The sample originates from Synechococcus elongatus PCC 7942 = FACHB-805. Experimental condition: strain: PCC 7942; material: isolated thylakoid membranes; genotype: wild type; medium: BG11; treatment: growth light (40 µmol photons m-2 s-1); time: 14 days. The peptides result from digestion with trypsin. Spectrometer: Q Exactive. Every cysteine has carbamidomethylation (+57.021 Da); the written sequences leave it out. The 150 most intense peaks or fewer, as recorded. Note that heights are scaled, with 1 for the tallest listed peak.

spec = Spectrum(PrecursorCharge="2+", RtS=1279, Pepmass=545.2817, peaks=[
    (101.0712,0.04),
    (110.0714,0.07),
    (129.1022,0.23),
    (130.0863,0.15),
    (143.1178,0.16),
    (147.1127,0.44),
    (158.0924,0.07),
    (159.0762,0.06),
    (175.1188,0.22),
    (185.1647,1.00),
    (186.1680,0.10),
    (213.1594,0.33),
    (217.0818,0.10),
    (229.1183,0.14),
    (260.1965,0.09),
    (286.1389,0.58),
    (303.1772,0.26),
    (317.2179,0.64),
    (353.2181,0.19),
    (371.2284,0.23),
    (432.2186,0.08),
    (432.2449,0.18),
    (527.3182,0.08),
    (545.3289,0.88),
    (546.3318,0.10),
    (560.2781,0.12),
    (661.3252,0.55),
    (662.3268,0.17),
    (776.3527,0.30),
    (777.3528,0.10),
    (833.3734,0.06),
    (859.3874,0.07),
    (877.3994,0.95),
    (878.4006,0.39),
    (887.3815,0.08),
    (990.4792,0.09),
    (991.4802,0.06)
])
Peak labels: y(1) = 175.1188, y(2) = 303.1772, y(3) = 432.2186, y(4) = 560.2781, y(5) = 661.3252, y(6) = 776.3527, y(7) = 877.3994, y(8) = 990.4792, b(2) = 213.1594, y(1)-17 = 158.0924, y(7)-18 = 859.3874, a(2) = 185.1647, internal TD = 217.0818, immonium Q = 101.0712, a(2)+i = 186.1680, y(5)+i = 662.3268, y(6)+i = 777.3528, y(7)+i = 878.4006, y(8)+i = 991.4802
Matches:
1. VLTDTQEQR: confident
Monoisotopic mass: 1088.5462 Da
Precursor error: +2.4 ppm
Share of listed intensity explained: 53%
Bonds covered: 8 of 8
Protein match: TPM domain-containing protein (Synpcc7942_1090, Q31P99)
Location: 47-55